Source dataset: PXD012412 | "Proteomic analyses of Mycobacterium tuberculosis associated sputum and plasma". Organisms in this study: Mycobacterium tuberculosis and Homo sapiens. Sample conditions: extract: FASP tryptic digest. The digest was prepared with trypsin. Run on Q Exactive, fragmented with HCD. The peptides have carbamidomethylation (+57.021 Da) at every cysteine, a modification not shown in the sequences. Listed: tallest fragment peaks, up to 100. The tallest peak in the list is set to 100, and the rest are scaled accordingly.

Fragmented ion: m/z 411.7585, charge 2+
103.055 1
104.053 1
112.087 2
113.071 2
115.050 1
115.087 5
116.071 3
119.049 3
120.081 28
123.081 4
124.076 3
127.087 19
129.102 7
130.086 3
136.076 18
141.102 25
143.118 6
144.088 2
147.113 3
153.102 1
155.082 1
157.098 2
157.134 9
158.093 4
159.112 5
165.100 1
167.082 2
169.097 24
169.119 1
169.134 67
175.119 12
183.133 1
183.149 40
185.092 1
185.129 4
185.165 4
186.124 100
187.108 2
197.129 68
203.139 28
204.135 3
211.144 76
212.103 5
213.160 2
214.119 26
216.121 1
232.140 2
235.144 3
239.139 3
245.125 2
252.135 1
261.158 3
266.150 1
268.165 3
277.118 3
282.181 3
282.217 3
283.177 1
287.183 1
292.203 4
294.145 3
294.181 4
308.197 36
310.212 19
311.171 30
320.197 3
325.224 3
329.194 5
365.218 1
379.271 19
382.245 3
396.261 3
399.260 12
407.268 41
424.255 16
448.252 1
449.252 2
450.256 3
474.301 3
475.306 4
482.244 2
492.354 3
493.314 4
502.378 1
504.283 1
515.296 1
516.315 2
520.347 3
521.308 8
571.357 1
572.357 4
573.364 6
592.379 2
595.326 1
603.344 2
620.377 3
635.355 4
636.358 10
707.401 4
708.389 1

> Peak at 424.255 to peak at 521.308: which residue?
The peaks are 97.053 apart, matching proline (P) with residue mass 97.053.

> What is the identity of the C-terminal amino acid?
A = alanine.

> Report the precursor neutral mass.
Neutral mass: 821.502 Da; formula: (m/z − 1.00728) × 2.

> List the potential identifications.
1. NVPLPVIA (confidence 95%)

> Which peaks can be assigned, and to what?
203.139 y2+, 399.260 y4+, 214.119 b2+, 311.171 b3+, 424.255 b4+, 521.308 b5+, 620.377 b6+, 185.129 y2-H2O+, 294.145 b3-NH3+, 504.283 b5-NH3+, 603.344 b6-NH3+, 186.124 a2+, 283.177 a3+, 396.261 a4+, 493.314 a5+, 592.379 a6+, 308.197 internal-PLP, 310.212 internal-VPL, 407.268 internal-VPLP, 520.347 internal-PLPVI